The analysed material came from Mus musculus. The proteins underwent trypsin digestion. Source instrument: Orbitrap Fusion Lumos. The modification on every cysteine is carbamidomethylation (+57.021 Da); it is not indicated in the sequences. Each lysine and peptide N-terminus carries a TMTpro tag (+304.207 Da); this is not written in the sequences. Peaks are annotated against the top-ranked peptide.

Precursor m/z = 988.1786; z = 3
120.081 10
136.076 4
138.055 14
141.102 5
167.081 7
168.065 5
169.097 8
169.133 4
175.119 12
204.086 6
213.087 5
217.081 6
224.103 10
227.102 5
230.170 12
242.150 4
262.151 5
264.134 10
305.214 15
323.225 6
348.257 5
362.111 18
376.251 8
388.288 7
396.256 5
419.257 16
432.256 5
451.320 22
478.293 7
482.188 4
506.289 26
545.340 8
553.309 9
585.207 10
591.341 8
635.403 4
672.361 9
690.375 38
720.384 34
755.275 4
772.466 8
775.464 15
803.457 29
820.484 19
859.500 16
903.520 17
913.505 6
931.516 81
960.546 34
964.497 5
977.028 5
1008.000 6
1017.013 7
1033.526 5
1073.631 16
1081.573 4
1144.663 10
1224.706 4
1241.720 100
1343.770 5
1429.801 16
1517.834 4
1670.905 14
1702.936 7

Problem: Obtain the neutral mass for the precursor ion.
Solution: Evaluating 3 × (m/z − 1.00728) gives 2961.514 Da.

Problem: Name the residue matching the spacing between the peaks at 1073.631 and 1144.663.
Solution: The difference is 71.032, which corresponds to alanine (A), residue mass 71.037.

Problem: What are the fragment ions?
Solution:
141.102: PA-CO internal
169.097: PA internal
175.119: y(1)
242.150: LQ internal
262.151: y(2)
305.214: whole tag
362.111: PPS[+79.9663] internal
419.257: b(1)
432.256: y(4)
478.293: a(2)
506.289: b(2)
545.340: y(5)
672.361: b(4)-H2O
690.375: b(4)
772.466: y(8)
775.464: a(5)
803.457: b(5)
859.500: y(9)
903.520: a(6)
913.505: b(6)-H2O
931.516: b(6)
960.546: y(10)
1008.000: y(21)-NH3^2
1073.631: y(11)
1144.663: y(12)
1241.720: y(13)
1429.801: y(15)
1670.905: y(18)

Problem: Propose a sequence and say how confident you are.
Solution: NSPSLQPPS[+79.9663]PGSSTPALTSGGILGLSR
Estimated probability: 95%

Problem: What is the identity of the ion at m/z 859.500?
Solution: That's y(9) at m/z 859.500, in other words the last 9 residues (SGGILGLSR), charge 1+.

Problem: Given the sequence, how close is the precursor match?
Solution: Since the calculated m/z is 988.1784, the error works out to +0.2 ppm.